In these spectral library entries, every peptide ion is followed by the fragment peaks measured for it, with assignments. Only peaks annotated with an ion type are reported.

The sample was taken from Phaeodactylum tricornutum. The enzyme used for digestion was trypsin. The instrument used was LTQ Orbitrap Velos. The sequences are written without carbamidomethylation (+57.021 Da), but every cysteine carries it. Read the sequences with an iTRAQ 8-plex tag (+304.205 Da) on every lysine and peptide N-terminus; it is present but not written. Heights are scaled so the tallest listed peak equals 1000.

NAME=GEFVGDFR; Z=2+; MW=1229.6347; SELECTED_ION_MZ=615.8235
112.087 (45) (imm R-NH3)
157.097 (41) (internal VG)
158.092 (89) (y1-NH3)
175.119 (276) (y1)
272.123 (26) (internal VGD)
305.160 (141) (y2-NH3)
322.187 (1000) (y2)
362.230 (92) (b1)
463.280 (61) (a2)
477.209 (35) (y4-NH3)
491.274 (184) (b2)
494.237 (33) (y4)
593.303 (35) (y5)
610.346 (64) (a3)
638.342 (130) (b3)
737.413 (28) (b4)
740.372 (64) (y6)
909.459 (81) (b6)
Probability: 99%

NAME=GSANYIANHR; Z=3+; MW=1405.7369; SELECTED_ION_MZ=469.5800
136.076 (599) (imm Y)
175.119 (72) (y1)
249.133 (79) (y4++)
305.674 (115) (y5++)
387.205 (79) (y6++)
426.221 (166) (y3)
444.226 (65) (y7++)
449.264 (133) (b2)
463.581 (83) (precursor-H2O+++)
463.910 (357) (precursor-NH3+++)
497.258 (1000) (y4)
520.298 (194) (b3)
610.341 (455) (y5)
634.342 (754) (b4)
773.402 (148) (y6)
797.405 (420) (b5)
Probability: 90%